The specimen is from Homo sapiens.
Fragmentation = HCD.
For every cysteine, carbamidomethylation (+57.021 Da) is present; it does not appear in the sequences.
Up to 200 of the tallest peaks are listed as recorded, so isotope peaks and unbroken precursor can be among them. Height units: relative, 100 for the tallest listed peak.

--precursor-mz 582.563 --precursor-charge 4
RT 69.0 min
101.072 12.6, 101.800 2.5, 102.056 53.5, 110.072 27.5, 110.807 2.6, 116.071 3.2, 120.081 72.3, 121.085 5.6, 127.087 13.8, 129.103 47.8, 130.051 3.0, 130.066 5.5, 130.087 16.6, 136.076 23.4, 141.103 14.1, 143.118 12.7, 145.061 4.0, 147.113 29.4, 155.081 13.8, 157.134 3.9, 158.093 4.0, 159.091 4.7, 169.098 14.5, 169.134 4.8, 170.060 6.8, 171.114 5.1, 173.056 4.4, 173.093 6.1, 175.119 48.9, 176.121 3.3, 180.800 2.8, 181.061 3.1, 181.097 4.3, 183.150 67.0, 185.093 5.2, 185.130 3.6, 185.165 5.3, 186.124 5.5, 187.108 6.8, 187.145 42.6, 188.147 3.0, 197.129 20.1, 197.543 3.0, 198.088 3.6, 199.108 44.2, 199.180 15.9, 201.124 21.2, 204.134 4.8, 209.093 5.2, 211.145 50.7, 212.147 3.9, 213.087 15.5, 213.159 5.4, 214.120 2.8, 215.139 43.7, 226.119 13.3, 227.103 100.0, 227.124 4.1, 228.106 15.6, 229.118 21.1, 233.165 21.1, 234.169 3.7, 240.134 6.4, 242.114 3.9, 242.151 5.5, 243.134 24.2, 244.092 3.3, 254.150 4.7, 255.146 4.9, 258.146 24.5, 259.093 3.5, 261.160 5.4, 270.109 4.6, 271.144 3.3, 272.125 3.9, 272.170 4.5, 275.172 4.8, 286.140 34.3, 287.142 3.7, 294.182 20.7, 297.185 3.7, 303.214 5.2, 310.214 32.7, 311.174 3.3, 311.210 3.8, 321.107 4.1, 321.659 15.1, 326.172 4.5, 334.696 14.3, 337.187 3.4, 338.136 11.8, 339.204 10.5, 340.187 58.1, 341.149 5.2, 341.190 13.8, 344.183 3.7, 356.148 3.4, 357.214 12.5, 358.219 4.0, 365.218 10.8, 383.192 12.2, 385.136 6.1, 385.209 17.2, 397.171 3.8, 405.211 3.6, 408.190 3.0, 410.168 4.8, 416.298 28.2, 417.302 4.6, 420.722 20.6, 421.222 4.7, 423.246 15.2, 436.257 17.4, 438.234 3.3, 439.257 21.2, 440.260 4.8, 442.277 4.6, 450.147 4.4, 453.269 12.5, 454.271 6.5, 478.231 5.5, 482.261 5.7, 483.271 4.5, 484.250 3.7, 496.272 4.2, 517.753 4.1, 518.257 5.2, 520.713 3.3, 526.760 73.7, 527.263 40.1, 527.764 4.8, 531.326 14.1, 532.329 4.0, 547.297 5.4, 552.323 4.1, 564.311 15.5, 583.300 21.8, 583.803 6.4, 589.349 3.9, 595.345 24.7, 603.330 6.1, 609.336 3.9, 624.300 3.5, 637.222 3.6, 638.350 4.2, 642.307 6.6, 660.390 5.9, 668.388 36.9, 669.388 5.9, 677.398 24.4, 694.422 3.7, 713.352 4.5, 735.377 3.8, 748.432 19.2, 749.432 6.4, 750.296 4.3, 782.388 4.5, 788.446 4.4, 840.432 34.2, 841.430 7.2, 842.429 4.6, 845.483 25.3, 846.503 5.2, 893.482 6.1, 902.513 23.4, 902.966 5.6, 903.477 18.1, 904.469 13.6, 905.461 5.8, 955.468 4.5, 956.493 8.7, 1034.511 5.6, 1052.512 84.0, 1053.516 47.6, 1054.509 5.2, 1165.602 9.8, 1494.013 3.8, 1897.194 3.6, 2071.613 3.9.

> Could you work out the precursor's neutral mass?
(m/z − 1.00728) × 4 = 2326.223 Da.

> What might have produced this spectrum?
1. N[Deamidated]GIVPIVEPEILPDGDHDLKR - 0.98

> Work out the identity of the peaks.
y9	1052.51
y9(2+)	526.76
internal PEI	340.19
Imm-E	102.06
y1	175.12
y9 iso1	1053.52
y9(2+) iso1	527.26
y5	668.39
b3	286.14
y7	840.43
internal IVP	310.21
y3	416.30
Imm-H	110.07
b6	595.35
a3	258.15
internal PIVE	439.26
y7(2+)	420.72
b9-NH3	903.48
b4	385.21
y5(2+)	334.70
y4	531.33
internal PEI iso1	341.19
internal PEIL	453.27
a4	357.21
internal LPDG	383.19
internal EPE-H2O	338.14
y10	1165.60
y7 iso1	841.43
internal PEIL iso1	454.27
internal PDGD	385.14
y5 iso1	669.39
b5	482.26
y9-H2O	1034.51
y8(2+)	478.23
y2	303.21
y9-H2O(2+) iso1	518.26
internal PIVE iso1	440.26
y9(2+) iso2	527.76
y7(2+) iso1	421.22
y7 iso2	842.43
internal PDG	270.11
y3 iso1	417.30
internal VEP	326.17
y8	955.47
b2	173.06
y9-H2O(2+)	517.75
y1-NH3	158.09
y4 iso1	532.33
a2	145.06
a4 iso1	358.22
b3 iso1	287.14
internal PDGDHD	637.22
internal EPE	356.15
y1 iso1	176.12